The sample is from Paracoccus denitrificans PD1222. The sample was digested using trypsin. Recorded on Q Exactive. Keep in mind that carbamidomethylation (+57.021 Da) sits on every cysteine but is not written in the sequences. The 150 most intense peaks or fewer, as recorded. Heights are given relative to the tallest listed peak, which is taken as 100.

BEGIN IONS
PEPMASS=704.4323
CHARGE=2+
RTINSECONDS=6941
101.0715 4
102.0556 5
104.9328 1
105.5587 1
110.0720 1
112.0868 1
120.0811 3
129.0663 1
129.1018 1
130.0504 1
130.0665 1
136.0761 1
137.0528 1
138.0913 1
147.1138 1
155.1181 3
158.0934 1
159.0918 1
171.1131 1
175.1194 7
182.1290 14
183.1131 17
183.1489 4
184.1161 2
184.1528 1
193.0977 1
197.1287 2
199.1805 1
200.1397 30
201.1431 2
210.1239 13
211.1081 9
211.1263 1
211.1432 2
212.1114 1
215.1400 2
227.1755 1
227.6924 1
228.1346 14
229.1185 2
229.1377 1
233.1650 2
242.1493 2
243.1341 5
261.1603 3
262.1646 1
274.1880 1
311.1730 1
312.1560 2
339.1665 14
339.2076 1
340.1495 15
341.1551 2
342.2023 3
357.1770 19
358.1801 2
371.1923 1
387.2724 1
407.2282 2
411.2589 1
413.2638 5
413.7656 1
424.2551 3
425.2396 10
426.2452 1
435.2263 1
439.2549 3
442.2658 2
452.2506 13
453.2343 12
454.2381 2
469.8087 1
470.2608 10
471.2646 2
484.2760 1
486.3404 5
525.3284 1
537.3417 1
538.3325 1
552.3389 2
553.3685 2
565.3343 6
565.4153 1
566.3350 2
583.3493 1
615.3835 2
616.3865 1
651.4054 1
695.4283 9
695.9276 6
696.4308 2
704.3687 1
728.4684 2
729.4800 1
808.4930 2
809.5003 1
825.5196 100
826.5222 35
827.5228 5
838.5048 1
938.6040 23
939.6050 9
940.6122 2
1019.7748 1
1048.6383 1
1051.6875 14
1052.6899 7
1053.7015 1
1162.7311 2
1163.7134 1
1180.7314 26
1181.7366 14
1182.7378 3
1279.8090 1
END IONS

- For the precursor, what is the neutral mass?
  From (m/z − 1.00728) × 2 we get 1406.850 Da.

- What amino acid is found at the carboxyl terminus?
  R (arginine).

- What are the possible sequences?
  1) QVEIIPLEVIVR (firm)

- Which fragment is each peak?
  175.1194 = y1, 274.1880 = y2, 387.2724 = y3, 486.3404 = y4, 615.3835 = y5, 728.4684 = y6, 825.5196 = y7, 413.2638 = y7^2, 938.6040 = y8, 469.8087 = y8^2, 1051.6875 = y9, 1180.7314 = y10, 1279.8090 = y11, 228.1346 = b2, 357.1770 = b3, 470.2608 = b4, 583.3493 = b5, 158.0934 = y1-NH3, 808.4930 = y7-NH3, 1162.7311 = y10-H2O, 1163.7134 = y10-NH3, 210.1239 = b2-H2O, 211.1081 = b2-NH3, 339.1665 = b3-H2O, 340.1495 = b3-NH3, 452.2506 = b4-H2O, 453.2343 = b4-NH3, 565.3343 = b5-H2O, 101.0715 = a1, 200.1397 = a2, 442.2658 = a4, 695.4283 = precursor-H2O^2, 183.1489 = internal IP-CO, 199.1805 = internal II-CO, 211.1432 = internal IP, 215.1400 = internal EI-CO, 227.1755 = internal II, 229.1185 = internal VE, 243.1341 = internal EI, 342.2023 = internal VEI, 439.2549 = internal PLEV, 552.3389 = internal PLEVI, 651.4054 = internal PLEVIV, 102.0556 = immonium E, 112.0868 = immonium R-NH3, 184.1528 = internal IP-CO+i, 201.1431 = a2+i, 211.1263 = b2-H2O+i, 212.1114 = b2-NH3+i, 229.1377 = b2+i, 341.1551 = b3-NH3+i, 358.1801 = b3+i, 413.7656 = y7^2+i, 454.2381 = b4-NH3+i, 471.2646 = b4+i, 566.3350 = b5-H2O+i, 616.3865 = y5+i, 695.9276 = precursor-H2O^2+i, 696.4308 = precursor-H2O^2+2i, 809.5003 = y7-NH3+i, 826.5222 = y7+i, 827.5228 = y7+2i, 939.6050 = y8+i, 940.6122 = y8+2i, 1052.6899 = y9+i, 1053.7015 = y9+2i, 1181.7366 = y10+i, 1182.7378 = y10+2i

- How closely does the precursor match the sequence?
  The theoretical m/z is 704.4321, which gives an error of +0.2 ppm.

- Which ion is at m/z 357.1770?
  That's b3 at m/z 357.1770, in other words the first 3 residues (QVE), charge 1+.

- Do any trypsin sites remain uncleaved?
  None were missed.

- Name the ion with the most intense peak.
  m/z 825.5196 is assigned as y7, that is, the last 7 residues (PLEVIVR), charge 1+.